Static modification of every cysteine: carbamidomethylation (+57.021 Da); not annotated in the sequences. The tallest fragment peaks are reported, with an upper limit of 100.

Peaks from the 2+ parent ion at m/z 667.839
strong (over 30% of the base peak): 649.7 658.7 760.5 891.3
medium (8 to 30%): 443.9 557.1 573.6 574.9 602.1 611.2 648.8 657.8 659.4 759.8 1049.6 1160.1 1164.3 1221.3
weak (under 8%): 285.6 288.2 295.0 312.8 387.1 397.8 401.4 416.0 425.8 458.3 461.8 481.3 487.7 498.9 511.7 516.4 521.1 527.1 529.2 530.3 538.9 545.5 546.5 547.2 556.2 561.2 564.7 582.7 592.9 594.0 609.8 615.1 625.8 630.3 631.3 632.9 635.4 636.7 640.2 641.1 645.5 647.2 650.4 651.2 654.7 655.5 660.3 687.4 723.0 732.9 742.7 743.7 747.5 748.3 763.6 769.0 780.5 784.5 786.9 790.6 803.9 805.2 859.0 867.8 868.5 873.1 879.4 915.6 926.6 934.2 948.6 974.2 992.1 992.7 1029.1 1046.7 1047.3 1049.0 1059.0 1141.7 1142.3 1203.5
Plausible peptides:
1) IGDGTMTEEIIR	99%
Mods: none | Formula: C55H95N15O21S | Monoisotopic mass: 1333.6548 Da | Matched intensity: 49% | Bond coverage: 9 of 11 | From protein: Formate acetyltransferase (C8U37_10827, A0A2T5IKY9) | Protein's organism: Trichococcus patagoniensis | Neutral mass: 1333.663 Da
Explained peaks:
* 288.2 = y2
* 416.0 = a5
* 443.9 = b5
* 530.3 = y4
* 557.1 = b6-H2O
* 573.6 = y10-H2O++
* 602.1 = y11-H2O++
* 611.2 = y11++
* 658.7 = prec-H2O++
* 760.5 = y6
* 805.2 = b8
* 891.3 = y7
* 934.2 = b9
* 1047.3 = b10
* 1049.6 = y9
* 1142.3 = b11-H2O
* 1160.1 = b11
* 1164.3 = y10
* 1203.5 = y11-H2O
* 1221.3 = y11

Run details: The sample analysed here came from Trichococcus patagoniensis. Sample conditions: strain: DSM 18806T; material: cells; treatment: growth at 0 °C; extract: French press lysate, in-gel tryptic digest; fraction: gel slice c. Enzyme: trypsin. The measurements used LTQ Orbitrap as the mass spectrometer and CID for fragmentation. MS2 resolution: low (0.5 m/z tolerance).